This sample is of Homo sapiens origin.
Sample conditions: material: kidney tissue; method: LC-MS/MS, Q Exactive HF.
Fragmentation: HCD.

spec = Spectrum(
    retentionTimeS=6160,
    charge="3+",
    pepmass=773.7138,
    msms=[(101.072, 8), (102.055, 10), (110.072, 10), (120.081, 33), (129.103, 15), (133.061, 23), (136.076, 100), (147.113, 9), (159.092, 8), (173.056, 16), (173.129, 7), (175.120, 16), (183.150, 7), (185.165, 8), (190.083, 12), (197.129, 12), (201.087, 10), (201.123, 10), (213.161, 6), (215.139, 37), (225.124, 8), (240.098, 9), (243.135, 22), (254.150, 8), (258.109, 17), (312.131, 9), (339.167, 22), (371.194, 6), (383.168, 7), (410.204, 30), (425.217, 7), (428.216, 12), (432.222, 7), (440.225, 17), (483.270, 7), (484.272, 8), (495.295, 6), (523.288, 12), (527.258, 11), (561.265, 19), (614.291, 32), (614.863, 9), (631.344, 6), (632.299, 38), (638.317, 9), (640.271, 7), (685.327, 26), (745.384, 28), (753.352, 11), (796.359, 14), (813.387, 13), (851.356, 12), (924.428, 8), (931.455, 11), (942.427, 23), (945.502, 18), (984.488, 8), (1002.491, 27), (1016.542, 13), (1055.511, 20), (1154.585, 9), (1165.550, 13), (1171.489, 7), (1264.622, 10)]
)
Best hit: ELGGAIDFGAAYVLEQASSHIGN, 99%
Precursor mass error: +0.7 ppm
Matched intensity: 69%
Source protein: Atlastin-3 (ATL3, Q6DD88)
Protein positions: 498-520
Species: Homo sapiens
Peak identities:
133.061: y1
190.083: y2
440.225: y4
527.258: y5
614.291: y6
685.327: y7
813.387: y8
942.427: y9
1055.511: y10
1154.585: y11
243.135: b2
428.216: b5
931.455: b10
1002.491: b11
1165.550: b12
1264.622: b13
173.056: y2-NH3
796.359: y8-NH3
225.124: b2-H2O
339.167: b4-H2O
410.204: b5-H2O
523.288: b6-H2O
638.317: b7-H2O
984.488: b11-H2O
102.055: a1
215.139: a2
185.165: VL-CO internal
213.161: VL internal
240.098: EQ-H2O internal
258.109: EQ internal
312.131: SSH internal
371.194: LEQ internal
383.168: ASSH internal
425.217: SSHI internal
101.072: imm(Q)
110.072: imm(H)
120.081: imm(F)
136.076: imm(Y)